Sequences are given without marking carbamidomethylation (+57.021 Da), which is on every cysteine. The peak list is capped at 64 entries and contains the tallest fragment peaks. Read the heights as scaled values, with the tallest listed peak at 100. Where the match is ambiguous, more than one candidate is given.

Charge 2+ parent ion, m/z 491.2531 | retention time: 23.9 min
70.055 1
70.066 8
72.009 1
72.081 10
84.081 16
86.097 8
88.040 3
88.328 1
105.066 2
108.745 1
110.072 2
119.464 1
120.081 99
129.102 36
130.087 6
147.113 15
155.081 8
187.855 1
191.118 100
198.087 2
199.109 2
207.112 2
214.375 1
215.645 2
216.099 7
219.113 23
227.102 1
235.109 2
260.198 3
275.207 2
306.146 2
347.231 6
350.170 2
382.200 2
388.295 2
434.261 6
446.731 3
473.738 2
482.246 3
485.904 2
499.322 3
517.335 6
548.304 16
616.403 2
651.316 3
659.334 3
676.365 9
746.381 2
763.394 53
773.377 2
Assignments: 84.08 [imm. K-NH3] | 86.10 [imm. L/I] | 120.08 [imm. F] | 129.10 [y1-H2O] | 130.09 [y1-NH3] | 147.11 [y1] | 191.12 [a2] | 198.09 [internal SQ-H2O] | 207.11 [internal FS-CO] | 216.10 [internal SQ] | 219.11 [b2] | 235.11 [internal FS] | 260.20 [y2] | 306.15 [b3] | 347.23 [y3] | 382.20 [y7²⁺] | 434.26 [y4] | 446.73 [y8-H2O²⁺] | 482.25 [precursor-H2O²⁺] | 548.30 [y5] | 659.33 [y6-NH3] | 676.37 [y6] | 763.39 [y7]
Putative peptide: AFSQNSSLK (0.99)
PTMs: none
Molecular formula: C42H68N12O15
Explained intensity: 85%
Cleavages seen: 7 of 8
Protein: Zinc finger protein 16 (ZNF16, P17020)
Protein positions: 301-309
Protein's organism: Homo sapiens
Order not fixed by the main ion series: A1-F2

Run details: Sample species: Homo sapiens. Sample conditions: strain: U2OS; extract: His10-SUMO-2 conjugate purification (denaturing). The proteins underwent trypsin digestion. Method used for fragmentation: HCD.